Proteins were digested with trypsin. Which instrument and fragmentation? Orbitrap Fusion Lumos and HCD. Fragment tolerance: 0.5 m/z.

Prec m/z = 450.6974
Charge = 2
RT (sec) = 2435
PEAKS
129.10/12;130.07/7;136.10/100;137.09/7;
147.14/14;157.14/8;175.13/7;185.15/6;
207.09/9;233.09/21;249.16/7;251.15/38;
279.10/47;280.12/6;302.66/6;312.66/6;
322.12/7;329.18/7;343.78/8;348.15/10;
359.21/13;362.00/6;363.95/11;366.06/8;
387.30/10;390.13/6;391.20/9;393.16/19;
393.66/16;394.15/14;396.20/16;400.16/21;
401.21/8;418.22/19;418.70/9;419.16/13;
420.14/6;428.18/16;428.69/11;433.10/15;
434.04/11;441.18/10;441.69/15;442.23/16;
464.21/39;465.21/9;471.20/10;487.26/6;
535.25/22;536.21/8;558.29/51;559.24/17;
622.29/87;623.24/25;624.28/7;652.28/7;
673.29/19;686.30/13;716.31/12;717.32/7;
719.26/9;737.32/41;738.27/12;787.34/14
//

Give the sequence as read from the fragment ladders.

Precursor m/z 450.6974 at 2+ works out to 899.380 Da neutral mass.

y series | from C-terminus | start H2O + H+ (19.018):
y1 175.13: +156.11 = R
y2 322.12: +146.99 = maybe F, or M(+15.99)
y3 393.16: +71.04 = A
y4 464.21: +71.05 = A
y5 535.25: +71.04 = A
y6 622.29: +87.04 = S
y7 737.32: +115.03 = D
Mass difference, last y ion to MH+: 163.07 = Y

b ions, from the N-terminus, starting at a proton (1.007):
b2 279.10: +278.09 = possibly D + Y, or F + M, or M + M(+15.99)
b3 366.06: +86.96 = S

Putting the steps together: YDSAAA<gap 146.99>R. This is not a full sequence.

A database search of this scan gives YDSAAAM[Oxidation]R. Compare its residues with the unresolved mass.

146.99 Da is M[Oxidation], whose residues add up to 147.035.
Calculated mass 899.381 Da; observed 899.380 Da.

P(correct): 0.99
What each peak is: 175.13 -> y1; 322.12 -> y2; 393.16 -> y3; 464.21 -> y4; 535.25 -> y5; 622.29 -> y6; 737.32 -> y7; 279.10 -> b2; 366.06 -> b3; 157.14 -> y1-18; 302.66 -> y6-18^2+; 719.26 -> y7-18; 348.15 -> b3-18; 251.15 -> a2; 441.69 -> precursor-18^2+; 465.21 -> y4 iso1; 536.21 -> y5 iso1; 623.24 -> y6 iso1; 738.27 -> y7 iso1